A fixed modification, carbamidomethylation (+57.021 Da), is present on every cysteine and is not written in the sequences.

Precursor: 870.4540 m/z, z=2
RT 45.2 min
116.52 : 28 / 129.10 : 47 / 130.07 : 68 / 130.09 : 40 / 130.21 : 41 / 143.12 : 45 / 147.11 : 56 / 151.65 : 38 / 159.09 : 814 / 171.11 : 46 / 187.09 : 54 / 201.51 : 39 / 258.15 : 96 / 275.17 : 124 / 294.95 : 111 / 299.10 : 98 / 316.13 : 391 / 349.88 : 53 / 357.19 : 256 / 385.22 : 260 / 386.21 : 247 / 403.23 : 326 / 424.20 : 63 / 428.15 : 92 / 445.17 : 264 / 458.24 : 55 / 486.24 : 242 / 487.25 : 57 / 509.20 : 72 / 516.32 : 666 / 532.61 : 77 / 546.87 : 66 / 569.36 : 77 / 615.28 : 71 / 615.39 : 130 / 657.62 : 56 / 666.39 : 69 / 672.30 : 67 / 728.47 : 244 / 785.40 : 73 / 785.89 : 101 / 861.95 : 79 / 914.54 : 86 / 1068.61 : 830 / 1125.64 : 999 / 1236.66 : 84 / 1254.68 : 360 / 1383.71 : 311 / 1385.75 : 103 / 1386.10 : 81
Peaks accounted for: 147.11 = y1, 275.17 = y2, 403.23 = y3, 516.32 = y4, 615.39 = y5, 728.47 = y6, 914.54 = y8, 1068.61 = y10, 1125.64 = y11, 1254.68 = y12, 1383.71 = y13, 785.40 = y14++, 171.11 = b2, 357.19 = b3, 486.24 = b4, 615.28 = b5, 672.30 = b6, 129.10 = y1-H2O, 130.09 = y1-NH3, 258.15 = y2-NH3, 385.22 = y3-H2O, 386.21 = y3-NH3, 1236.66 = y12-H2O, 143.12 = a2, 458.24 = a4, 861.95 = prec-NH3++, 316.13 = internal-WE, 445.17 = internal-WEE, 159.09 = W immonium
Interpretation: AVWEEGPGGELVIQQK
How sure: very strong
Chemical formula: C78H122N20O25
Monoisotopic mass: 1738.8890 Da
Error: +2.6 ppm
Explained intensity: 84%
Backbone bonds with an ion: 12 of 15
Residues the ladder does not order: A1-V2, P7-G8, G9-E10

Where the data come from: Source organism: Homo sapiens. These are HCD spectra.